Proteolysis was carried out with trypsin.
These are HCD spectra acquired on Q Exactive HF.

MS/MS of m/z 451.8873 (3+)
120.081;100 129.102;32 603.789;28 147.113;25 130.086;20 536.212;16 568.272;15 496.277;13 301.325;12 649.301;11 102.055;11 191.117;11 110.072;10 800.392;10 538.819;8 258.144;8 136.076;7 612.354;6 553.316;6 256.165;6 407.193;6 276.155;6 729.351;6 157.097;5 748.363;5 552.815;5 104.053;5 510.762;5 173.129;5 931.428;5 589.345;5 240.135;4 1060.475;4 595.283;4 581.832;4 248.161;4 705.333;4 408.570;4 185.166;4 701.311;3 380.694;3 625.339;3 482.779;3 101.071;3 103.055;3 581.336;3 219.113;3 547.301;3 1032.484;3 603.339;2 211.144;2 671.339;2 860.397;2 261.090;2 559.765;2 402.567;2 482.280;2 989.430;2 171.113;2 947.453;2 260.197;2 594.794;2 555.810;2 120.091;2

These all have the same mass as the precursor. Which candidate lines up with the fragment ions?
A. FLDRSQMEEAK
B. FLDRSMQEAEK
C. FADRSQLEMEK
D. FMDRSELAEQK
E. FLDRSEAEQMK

Best fit: C
Matched b and y ion counts: 2 for A, 3 for B, 9 for C, 2 for D and 3 for E.

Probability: 99%
Annotation:
101.07  immonium Q
102.06  immonium E
104.05  immonium M
120.08  immonium F
129.10  y1-H2O
130.09  y1-NH3
147.11  y1
191.12  a2
219.11  b2
258.14  y2-H2O
261.09  int EM
276.16  y2
407.19  y3
510.76  y8 2+
559.77  y9-NH3 2+
568.27  y9 2+
594.79  y10-H2O 2+
595.28  y10-NH3 2+
603.79  y10 2+
705.33  b6
800.39  b7-H2O
947.45  b8
1060.48  b9-H2O
Another precursor seems to contribute: GVVLGGCGDK (2+), giving b2 157.10, b3 256.17, y6 536.21, y7 649.30, y8 748.36